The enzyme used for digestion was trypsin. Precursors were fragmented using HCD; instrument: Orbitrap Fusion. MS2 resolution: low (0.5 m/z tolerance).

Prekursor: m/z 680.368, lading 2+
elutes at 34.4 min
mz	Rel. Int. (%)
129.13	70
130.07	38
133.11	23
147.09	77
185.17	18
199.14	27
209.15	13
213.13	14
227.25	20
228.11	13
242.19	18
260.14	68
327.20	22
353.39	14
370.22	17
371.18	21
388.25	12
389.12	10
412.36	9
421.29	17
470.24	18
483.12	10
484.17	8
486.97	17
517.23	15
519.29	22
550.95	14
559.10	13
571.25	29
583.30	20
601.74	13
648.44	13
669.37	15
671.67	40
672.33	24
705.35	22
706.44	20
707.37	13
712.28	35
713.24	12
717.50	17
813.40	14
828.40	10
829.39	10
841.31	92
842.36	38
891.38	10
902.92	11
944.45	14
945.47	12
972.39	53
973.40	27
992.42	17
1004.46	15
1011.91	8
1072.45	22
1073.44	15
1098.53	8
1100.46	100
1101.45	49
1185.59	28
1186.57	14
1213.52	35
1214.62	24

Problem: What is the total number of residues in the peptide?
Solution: The peptide is 11 residues long.

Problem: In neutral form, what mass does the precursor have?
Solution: A neutral mass of 1358.721 Da follows from (m/z − 1.00728) × 2.

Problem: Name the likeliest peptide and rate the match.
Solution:
* RALEIEEMQLK [0.99]

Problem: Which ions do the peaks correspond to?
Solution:
* 147.09 = y1
* 260.14 = y2
* 388.25 = y3
* 519.29 = y4
* 228.11 = b2
* 470.24 = b4
* 583.30 = b5
* 712.28 = b6
* 841.31 = b7
* 421.29 = b7²⁺
* 972.39 = b8
* 1100.46 = b9
* 1213.52 = b10
* 242.19 = y2-H2O
* 370.22 = y3-H2O
* 371.18 = y3-NH3
* 129.13 = a1
* 813.40 = a7
* 944.45 = a8
* 1072.45 = a9
* 1185.59 = y10-H2O or a10
* 671.67 = parent-H2O²⁺
* 713.24 = b6 iso1
* 842.36 = b7 iso1
* 973.40 = b8 iso1
* 1101.45 = b9 iso1
* 1214.62 = b10 iso1

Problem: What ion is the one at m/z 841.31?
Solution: m/z 841.31 is labelled b7, which refers to the first 7 residues (RALEIEE), charge 1+.

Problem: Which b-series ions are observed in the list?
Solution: b2, b4, b5, b6, b7, b8, b9 and b10.

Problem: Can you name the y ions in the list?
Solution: y1, y2, y3 and y4.

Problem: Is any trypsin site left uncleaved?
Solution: Yes, 1: after R1.